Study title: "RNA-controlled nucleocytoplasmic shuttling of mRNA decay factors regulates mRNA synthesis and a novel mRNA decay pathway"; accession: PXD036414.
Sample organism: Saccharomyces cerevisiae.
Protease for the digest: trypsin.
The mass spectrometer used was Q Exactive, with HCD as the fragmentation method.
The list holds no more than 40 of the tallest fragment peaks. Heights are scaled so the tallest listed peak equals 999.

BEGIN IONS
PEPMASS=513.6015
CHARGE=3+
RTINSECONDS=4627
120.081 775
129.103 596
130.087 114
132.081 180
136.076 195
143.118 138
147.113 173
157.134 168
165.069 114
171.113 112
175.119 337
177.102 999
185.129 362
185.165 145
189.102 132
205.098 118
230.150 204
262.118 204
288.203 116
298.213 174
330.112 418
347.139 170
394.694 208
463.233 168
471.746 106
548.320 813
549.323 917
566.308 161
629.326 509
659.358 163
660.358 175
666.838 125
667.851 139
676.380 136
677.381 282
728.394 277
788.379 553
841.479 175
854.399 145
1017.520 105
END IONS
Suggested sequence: [Carbamidomethyl]-FGFITKPAETQDK
Reliability: 0.35
Precursor neutral mass: 1537.783 Da
Assigned peaks: a1 (177.102); imm(F) (120.081); y1-H2O (129.103); y7 (788.379); y7(2+) (394.694); b2 (262.118); y1 (147.113); y12(2+) (667.851); b1 (205.098); y1-NH3 (130.087); y9 (1017.520)